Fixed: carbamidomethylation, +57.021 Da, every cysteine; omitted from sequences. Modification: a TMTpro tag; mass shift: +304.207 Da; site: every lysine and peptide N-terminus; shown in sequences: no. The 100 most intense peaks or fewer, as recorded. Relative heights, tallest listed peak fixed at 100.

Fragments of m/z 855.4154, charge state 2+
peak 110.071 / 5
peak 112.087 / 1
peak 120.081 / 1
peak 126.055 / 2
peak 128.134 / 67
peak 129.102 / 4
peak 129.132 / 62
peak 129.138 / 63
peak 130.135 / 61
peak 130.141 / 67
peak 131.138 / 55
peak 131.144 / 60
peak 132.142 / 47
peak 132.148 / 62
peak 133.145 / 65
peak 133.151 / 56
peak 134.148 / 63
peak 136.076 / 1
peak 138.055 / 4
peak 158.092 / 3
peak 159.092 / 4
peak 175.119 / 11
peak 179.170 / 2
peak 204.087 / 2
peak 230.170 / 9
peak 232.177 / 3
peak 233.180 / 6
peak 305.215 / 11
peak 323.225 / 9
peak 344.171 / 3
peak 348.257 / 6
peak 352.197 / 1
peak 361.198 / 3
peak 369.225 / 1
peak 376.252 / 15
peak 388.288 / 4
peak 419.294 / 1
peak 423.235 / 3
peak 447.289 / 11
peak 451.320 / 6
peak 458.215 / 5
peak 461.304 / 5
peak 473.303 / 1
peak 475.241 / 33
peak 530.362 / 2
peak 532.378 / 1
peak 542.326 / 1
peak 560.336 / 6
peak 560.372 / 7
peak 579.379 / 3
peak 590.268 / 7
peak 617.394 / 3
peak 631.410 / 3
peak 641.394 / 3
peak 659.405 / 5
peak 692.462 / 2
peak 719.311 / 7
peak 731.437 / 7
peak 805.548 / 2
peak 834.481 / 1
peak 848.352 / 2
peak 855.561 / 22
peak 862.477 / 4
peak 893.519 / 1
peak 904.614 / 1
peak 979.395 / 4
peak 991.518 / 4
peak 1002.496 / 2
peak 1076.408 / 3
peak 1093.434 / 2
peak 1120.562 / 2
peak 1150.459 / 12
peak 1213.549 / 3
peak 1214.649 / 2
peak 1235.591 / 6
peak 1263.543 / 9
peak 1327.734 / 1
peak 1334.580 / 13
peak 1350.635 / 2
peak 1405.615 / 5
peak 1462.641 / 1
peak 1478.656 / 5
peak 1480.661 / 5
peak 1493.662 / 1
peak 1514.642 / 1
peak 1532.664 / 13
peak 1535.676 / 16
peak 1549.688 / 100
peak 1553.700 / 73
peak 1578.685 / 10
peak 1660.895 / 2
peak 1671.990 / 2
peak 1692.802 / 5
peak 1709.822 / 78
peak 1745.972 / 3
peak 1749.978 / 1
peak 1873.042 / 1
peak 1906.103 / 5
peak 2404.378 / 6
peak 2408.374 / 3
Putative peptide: AALGNMEEDNWR
Confidence in the match: very strong, 99%
Modifications: only the fixed ones
Elemental formula: C66[13C]7H113N19[15N]2O24S
Calculated monoisotopic mass: 1708.8164 Da
Precursor error: -0.1 ppm
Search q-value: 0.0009
Protein's organism: Rattus norvegicus
Residues the ladder does not order: none
Peaks accounted for:
175.119,y1
361.198,y2
475.241,y3
590.268,y4
719.311,y5
848.352,y6
979.395,y7
1093.434,y8
1150.459,y9
1263.543,y10
1334.580,y11
376.252,b1
447.289,b2
560.372,b3
617.394,b4
731.437,b5
862.477,b6
991.518,b7
1120.562,b8
1235.591,b9
158.092,y1-NH3
344.171,y2-NH3
458.215,y3-NH3
1076.408,y8-NH3
348.257,a1
419.294,a2
532.378,a3
834.481,a6
1709.822,parent
112.087,imm. R-NH3
159.092,imm. W
305.215,intact tag
128.134,reporter
129.132,reporter
129.138,reporter
130.135,reporter
130.141,reporter
131.138,reporter
131.144,reporter
132.142,reporter
132.148,reporter
133.145,reporter
133.151,reporter
134.148,reporter

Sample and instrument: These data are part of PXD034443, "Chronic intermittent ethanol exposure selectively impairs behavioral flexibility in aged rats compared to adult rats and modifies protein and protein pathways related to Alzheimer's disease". Origin (species): Rattus norvegicus. Sample details: material: hippocampus; time: aged (70 weeks old at start); tmt mix: ethanol gavage and water gavage rats; fraction: 16. enzyme=trypsin. Acquired on Q Exactive HF.